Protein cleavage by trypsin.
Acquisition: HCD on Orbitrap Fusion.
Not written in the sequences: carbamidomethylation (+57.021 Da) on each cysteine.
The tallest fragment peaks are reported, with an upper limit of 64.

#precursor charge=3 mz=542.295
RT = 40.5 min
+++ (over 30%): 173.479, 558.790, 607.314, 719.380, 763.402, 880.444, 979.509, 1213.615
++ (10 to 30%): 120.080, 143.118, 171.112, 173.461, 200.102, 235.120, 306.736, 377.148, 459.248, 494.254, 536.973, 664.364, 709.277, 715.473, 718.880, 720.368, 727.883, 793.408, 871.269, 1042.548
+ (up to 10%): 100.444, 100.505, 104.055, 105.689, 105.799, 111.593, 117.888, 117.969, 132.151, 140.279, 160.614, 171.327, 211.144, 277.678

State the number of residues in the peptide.
Peptide length = 15 residues.

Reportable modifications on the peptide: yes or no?
Nope.

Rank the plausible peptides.
VAQLPHVSAEVFAEK
Confidence: near certain

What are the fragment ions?
607.314 y11++
763.402 y14++
880.444 y8+
719.380 y13-NH3++
1213.615 y11+
979.509 y9+
558.790 y10++
727.883 y13++
718.880 y13-H2O++
143.118 a2+
171.112 b2+
494.254 y4+
793.408 y7+
120.080 imm(F)
200.102 internal-AQ
235.120 internal-PH
211.144 internal-LP